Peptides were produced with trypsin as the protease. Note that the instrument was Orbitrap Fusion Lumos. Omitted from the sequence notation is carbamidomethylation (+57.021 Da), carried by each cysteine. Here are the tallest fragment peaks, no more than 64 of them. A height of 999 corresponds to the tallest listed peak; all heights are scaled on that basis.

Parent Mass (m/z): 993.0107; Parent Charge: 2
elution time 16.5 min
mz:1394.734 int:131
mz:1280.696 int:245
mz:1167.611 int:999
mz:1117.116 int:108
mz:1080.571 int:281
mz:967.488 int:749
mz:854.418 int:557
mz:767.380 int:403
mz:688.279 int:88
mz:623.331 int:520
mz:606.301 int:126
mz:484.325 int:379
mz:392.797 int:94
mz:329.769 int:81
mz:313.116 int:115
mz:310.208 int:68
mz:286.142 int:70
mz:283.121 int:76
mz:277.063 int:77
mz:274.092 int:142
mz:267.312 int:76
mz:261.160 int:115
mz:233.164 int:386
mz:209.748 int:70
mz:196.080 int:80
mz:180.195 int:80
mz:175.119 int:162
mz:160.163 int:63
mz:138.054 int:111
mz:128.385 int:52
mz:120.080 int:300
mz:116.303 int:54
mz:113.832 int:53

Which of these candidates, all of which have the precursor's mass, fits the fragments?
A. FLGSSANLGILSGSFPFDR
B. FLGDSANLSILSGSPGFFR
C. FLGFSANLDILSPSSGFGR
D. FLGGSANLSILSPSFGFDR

The answer is FLGDSANLSILSGSPGFFR, option B. The number of matched b and y ions is 2 for A, 10 for B, 3 for C and 2 for D.

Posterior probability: 99%
Fragment annotation: 175.119 (y1); 623.331 (y5); 767.380 (y7); 854.418 (y8); 967.488 (y9); 1080.571 (y10); 1167.611 (y11); 1280.696 (y12); 1394.734 (y13); 261.160 (b2); 606.301 (y5-NH3); 233.164 (a2); 120.080 (immonium F)